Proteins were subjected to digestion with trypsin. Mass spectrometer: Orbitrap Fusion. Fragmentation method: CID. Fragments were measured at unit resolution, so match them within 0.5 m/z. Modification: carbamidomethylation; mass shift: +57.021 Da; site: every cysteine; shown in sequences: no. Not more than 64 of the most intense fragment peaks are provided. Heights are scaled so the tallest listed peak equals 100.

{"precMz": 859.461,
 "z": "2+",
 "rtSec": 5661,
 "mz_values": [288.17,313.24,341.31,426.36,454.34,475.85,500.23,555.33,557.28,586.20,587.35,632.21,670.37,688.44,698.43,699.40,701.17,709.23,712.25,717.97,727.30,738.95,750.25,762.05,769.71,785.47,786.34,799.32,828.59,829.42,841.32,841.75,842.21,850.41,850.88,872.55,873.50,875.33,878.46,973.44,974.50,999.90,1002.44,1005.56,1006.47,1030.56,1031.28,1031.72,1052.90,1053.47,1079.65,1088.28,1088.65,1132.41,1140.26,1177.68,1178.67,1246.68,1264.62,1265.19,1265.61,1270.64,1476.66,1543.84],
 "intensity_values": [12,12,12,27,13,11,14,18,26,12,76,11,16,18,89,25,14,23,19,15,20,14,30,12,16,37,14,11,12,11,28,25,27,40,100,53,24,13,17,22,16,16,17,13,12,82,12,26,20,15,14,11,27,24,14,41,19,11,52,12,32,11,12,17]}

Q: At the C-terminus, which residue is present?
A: R (arginine).

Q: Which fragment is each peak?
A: 288.17 y2 +LR, 698.43 y6, 785.47 y7 +S, 872.55 y8 +S, 973.44 y9 +T, 1030.56 y10 +G, 1177.68 y11 +F, 1264.62 y12 +S, 717.97 y14(2+) +GL, 341.31 b4, 454.34 b5 +L, 688.44 b7 +SF, 1543.84 b16, 1246.68 y12-H2O, 670.37 b7-H2O, 313.24 a4, 426.36 a5, 850.88 prec-H2O(2+), 699.40 y6 isotope, 786.34 y7 isotope, 873.50 y8 isotope, 974.50 y9 isotope, 1178.67 y11 isotope

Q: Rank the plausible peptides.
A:
1) LGLGLSFGTSSPNAQLR (prob. 99%)

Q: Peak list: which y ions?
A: y2, y6, y7, y8, y9, y10, y11, y12 and y14.

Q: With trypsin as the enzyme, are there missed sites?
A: Count: 0.

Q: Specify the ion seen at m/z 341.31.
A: Ion: b4. m/z: 341.31. Corresponds to the first 4 residues (LGLG), charge 1+.